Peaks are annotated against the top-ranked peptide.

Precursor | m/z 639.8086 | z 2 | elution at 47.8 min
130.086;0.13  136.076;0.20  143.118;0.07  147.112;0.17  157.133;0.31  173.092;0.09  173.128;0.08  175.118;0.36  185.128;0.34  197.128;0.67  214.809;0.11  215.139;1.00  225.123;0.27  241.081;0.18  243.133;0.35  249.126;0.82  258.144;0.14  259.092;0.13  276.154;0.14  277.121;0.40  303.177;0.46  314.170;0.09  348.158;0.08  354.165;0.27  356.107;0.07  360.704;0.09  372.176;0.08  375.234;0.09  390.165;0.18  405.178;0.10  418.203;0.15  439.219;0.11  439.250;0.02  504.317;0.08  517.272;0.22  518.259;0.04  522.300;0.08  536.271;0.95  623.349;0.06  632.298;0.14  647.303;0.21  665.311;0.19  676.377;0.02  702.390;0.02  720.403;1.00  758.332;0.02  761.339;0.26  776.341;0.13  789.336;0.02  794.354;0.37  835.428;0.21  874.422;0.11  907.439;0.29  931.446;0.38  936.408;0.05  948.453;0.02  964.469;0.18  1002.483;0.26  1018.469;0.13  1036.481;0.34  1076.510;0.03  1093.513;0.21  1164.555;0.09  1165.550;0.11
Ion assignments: {"y1 +K": 147.112, "y2 +E": 276.154, "y3 +Y": 439.219, "y4 +P": 536.271, "y5 +E": 665.311, "y6 +E": 794.354, "y7 +L": 907.439, "y8 +E": 1036.481, "b2 +EI": 243.133, "b3 +E": 372.176, "y1-17": 130.086, "y2-18": 258.144, "y4-18": 518.259, "y5-18": 647.303, "y6-18": 776.341, "y8-18": 1018.469, "b2-18": 225.123, "b3-18": 354.165, "a2": 215.139, "internal EPY": 390.165, "Y immonium": 136.076}
ID: EIELEEPYEK
How sure: 99%
Molecular formula: C57H87N11O22
Intensity explained: 41%
Cleavages seen: 8 of 9
Precursor neutral mass: 1277.603 Da

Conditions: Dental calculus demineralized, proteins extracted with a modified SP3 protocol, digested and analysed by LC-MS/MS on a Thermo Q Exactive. The sample: organism: Homo sapiens (ancient); material: dental calculus; extract: demineralized, SP3 protein extraction. The proteins were cleaved with trypsin. The spectra were recorded on Q Exactive.